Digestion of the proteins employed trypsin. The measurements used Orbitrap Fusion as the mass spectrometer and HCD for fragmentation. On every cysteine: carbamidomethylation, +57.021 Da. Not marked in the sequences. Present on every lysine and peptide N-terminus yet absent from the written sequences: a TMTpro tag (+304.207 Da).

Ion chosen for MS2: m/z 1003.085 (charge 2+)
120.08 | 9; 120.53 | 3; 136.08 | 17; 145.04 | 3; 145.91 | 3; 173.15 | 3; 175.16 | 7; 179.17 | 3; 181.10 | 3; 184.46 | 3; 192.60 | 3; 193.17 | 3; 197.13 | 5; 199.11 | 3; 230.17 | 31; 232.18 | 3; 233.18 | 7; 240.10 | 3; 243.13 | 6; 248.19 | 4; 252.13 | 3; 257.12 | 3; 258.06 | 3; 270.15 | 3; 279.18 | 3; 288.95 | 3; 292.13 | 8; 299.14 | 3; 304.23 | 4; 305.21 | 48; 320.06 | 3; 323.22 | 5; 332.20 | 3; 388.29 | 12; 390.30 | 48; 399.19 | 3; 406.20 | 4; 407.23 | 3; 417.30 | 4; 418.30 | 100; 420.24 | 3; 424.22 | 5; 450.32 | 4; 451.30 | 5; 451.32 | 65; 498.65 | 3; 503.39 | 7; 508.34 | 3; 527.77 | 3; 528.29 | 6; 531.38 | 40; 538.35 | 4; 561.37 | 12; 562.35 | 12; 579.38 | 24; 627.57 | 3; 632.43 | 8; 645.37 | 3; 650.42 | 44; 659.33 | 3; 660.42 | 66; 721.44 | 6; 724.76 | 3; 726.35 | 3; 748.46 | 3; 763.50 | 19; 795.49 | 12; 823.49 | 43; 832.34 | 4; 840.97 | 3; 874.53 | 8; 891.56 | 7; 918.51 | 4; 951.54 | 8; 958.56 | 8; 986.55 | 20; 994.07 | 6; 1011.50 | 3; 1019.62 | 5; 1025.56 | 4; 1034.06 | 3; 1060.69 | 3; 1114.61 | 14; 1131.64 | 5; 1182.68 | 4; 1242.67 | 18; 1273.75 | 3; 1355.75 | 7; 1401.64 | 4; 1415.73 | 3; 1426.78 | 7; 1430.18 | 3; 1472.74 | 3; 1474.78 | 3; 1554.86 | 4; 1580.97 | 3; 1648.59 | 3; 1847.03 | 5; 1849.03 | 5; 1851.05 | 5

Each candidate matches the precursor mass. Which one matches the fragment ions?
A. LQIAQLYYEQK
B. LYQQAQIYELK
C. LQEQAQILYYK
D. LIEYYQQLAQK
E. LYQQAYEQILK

D: LIEYYQQLAQK.

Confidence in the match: 0.99
Peak identities: imm Y 136.08, IE internal 243.13, QQ internal 257.12, YQ internal 292.13, intact tag 305.21, a1 390.30, IEY internal 406.20, b1 418.30, y1 451.32, a2 503.39, b2 531.38, y2-H2O 561.37, y2-NH3 562.35, y2 579.38, a3 632.43, y3 650.42, b3 660.42, y4 763.50, a4 795.49, b4 823.49, y5-NH3 874.53, y5 891.56, a5 958.56, b5 986.55, y6 1019.62, b6 1114.61, y7 1182.68, b7 1242.67, b8 1355.75, b9 1426.78, y9 1474.78, b10 1554.86